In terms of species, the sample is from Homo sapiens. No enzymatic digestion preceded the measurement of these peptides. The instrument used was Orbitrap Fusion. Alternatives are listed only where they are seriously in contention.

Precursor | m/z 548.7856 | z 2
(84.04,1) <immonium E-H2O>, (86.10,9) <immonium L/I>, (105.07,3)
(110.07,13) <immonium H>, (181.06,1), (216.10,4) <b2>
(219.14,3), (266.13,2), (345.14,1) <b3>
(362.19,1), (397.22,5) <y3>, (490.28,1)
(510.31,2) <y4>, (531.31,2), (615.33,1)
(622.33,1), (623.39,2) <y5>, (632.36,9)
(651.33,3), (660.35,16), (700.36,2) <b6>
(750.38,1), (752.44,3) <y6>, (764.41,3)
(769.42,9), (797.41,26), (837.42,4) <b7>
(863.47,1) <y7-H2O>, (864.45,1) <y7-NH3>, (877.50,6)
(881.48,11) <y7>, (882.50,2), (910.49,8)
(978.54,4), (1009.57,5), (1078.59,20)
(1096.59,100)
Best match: SQEELIHQL
Confidence: 0.99
Molecular formula: C47H77N13O17
Intensity explained: 20%
Backbone bonds with an ion: 6 of 8
Precursor neutral mass: 1095.557 Da